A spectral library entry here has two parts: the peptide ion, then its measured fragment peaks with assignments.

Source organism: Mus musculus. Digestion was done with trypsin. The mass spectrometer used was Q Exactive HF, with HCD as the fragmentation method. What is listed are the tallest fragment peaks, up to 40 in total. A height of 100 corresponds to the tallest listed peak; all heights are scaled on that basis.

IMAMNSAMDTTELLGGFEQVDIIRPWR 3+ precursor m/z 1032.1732
120.081	62	immonium F
129.102	16	?
136.076	14	?
169.133	81	?
175.118	30	y1
177.102	20	int. GF-CO
203.085	16	int. MA
205.096	27	int. GF
217.136	100	a2
245.131	90	b2
262.118	27	int. GGF
316.168	81	b3
381.191	28	?
409.188	19	?
458.250	23	y3
590.304	33	?
705.327	19	?
786.918	23	y13^2
804.395	19	?
840.518	34	y6
843.964	15	?
933.447	25	?
1004.477	44	?
1015.039	17	y17^2
1065.563	54	y18^2
1123.077	36	y19^2
1135.521	24	?
1188.611	40	y20^2
1222.554	42	?
1224.111	35	y21^2
1267.629	35	y22^2
1309.579	68	?
1316.143	14	y23-NH3^2
1324.651	35	y23^2
1390.674	22	?
1425.723	32	y25^2
1426.190	38	?
1456.652	56	?
1557.703	74	?
1656.779	23	?
Chance of being right: 99%